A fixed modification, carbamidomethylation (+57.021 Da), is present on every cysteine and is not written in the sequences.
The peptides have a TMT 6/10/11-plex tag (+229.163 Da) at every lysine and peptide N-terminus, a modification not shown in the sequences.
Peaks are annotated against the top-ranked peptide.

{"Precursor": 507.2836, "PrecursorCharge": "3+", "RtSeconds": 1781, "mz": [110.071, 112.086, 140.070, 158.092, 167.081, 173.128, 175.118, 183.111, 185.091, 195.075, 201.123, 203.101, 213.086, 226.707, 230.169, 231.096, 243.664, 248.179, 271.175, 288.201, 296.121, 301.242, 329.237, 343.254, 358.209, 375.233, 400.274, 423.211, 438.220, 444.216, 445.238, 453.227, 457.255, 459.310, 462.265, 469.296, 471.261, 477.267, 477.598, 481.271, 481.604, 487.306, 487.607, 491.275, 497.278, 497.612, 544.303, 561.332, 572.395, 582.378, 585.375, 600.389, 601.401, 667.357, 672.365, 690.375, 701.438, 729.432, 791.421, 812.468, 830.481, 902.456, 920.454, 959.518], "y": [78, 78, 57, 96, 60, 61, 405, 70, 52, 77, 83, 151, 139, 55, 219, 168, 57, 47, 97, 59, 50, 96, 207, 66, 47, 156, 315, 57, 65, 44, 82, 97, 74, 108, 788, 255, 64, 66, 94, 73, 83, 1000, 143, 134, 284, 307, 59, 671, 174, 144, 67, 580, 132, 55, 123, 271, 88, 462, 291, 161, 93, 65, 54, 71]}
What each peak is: 487.31 [b3], 462.27 [y4], 561.33 [y5], 600.39 [b4], 729.43 [b5], 175.12 [y1], 400.27 [b2], 791.42 [y7], 690.38 [y6], 469.30 [b3-H2O], 230.17 [intact tag], 329.24 [b1], 572.40 [a4], 231.10 [internal-ET], 812.47 [b6-H2O], 375.23 [y3], 203.10 [internal-ET-CO], 582.38 [b4-H2O], 213.09 [internal-ET-H2O], 601.40 [b4 iso1], 672.37 [y6-H2O], 459.31 [a3], 271.18 [y2-NH3], 158.09 [y1-NH3], 301.24 [a1], 830.48 [b6], 701.44 [a5], 201.12 [internal-SL], 445.24 [y4-NH3], 112.09 [imm(R-NH3)], 959.52 [b7], 183.11 [internal-SL-H2O], 902.46 [y8-H2O], 173.13 [internal-SL-CO], 544.30 [y5-NH3], 288.20 [y2], 358.21 [y3-NH3]
Plausible peptides:
1) VASLETEVSSLR - fairly confident
Calculated mass: 1518.8456 Da
Error: -10.9 ppm
Backbone bonds with an ion: 11 of 11
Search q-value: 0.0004
Observed mass: 1518.829 Da

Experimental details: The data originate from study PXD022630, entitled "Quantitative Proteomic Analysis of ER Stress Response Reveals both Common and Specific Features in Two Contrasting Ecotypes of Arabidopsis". The sample derives from Arabidopsis thaliana. Conditions of this sample: material: whole seedlings. Digestion was done with trypsin. The peptide ions were fragmented by HCD; the mass spectrometer was Q Exactive.